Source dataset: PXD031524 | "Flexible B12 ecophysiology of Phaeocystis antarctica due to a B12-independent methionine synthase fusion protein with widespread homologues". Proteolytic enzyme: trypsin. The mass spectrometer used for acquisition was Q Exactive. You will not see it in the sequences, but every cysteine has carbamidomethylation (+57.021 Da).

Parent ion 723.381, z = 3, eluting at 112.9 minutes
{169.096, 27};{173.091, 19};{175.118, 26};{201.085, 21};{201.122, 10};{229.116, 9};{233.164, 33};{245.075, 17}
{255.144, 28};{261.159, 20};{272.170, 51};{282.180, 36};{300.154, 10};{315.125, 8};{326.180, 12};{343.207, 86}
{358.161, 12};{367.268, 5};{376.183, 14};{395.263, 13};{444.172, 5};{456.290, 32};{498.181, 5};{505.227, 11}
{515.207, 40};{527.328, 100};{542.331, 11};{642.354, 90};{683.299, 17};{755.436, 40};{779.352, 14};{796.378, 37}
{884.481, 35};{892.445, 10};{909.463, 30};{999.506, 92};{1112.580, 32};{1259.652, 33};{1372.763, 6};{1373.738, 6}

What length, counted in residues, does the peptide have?
20 residues long.

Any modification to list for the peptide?
No, there is none to report.

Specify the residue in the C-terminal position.
Arginine, i.e. R.

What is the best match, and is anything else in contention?
AEENAPAIIFIDEIDAIAPR
Probability: 0.99
Could also be: -

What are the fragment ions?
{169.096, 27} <int. AP>;{173.091, 19} <a2>;{175.118, 26} <y1>;{201.085, 21} <b2>;{201.122, 10} <int. ID-CO>;{229.116, 9} <int. ID>;{233.164, 33} <int. IF-CO>;{245.075, 17} <int. DE>
{255.144, 28} <y2-NH3>;{261.159, 20} <int. IF>;{272.170, 51} <y2>;{282.180, 36} <int. PAI>;{300.154, 10} <int. IDA>;{315.125, 8} <?>;{326.180, 12} <y3-NH3>;{343.207, 86} <y3>
{358.161, 12} <int. IDE>;{367.268, 5} <?>;{376.183, 14} <int. FID>;{395.263, 13} <int. PAII>;{444.172, 5} <b4>;{456.290, 32} <y4>;{498.181, 5} <b5-NH3>;{505.227, 11} <int. FIDE>
{515.207, 40} <b5>;{527.328, 100} <y5>;{542.331, 11} <int. PAIIF>;{642.354, 90} <y6>;{683.299, 17} <b7>;{755.436, 40} <y7>;{779.352, 14} <b8-NH3>;{796.378, 37} <b8>
{884.481, 35} <y8>;{892.445, 10} <b9-NH3>;{909.463, 30} <b9>;{999.506, 92} <y9>;{1112.580, 32} <y10>;{1259.652, 33} <y11>;{1372.763, 6} <?>;{1373.738, 6} <?>

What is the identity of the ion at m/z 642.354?
At m/z 642.354 the ion is y6, which denotes the last 6 residues (DAIAPR), charge 1+.

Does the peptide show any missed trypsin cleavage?
No, none.